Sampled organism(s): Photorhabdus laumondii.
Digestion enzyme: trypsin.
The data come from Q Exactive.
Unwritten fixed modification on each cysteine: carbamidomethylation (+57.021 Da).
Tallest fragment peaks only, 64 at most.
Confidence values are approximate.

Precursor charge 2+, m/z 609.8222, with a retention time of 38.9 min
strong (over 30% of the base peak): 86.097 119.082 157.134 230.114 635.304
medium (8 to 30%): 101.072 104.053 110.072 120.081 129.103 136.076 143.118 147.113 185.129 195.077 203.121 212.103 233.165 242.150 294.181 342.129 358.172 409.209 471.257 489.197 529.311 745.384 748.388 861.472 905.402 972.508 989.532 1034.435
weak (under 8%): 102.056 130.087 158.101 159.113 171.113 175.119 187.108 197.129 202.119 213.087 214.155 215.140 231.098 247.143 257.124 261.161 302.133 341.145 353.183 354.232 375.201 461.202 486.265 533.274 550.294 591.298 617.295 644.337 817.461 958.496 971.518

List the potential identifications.
TQQLLPEDFK
Confidence: 99%

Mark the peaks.
86.10	immonium L/I
101.07	immonium Q
102.06	immonium E
120.08	immonium F
129.10	y1-H2O+
130.09	y1-NH3+
147.11	y1+
202.12	a2+
212.10	b2-H2O+
213.09	b2-NH3+
214.16	internal-QL-CO
230.11	b2+
242.15	internal-QL
257.12	internal-QQ
294.18	y2+
341.15	b3-NH3+
342.13	internal-PED
358.17	b3+
409.21	y3+
471.26	b4+
486.27	y8-H2O++
489.20	internal-PEDF
550.29	y9-H2O++
617.30	y5-H2O+
635.30	y5+
748.39	y6+
861.47	y7+
971.52	y8-H2O+
972.51	y8-NH3+
989.53	y8+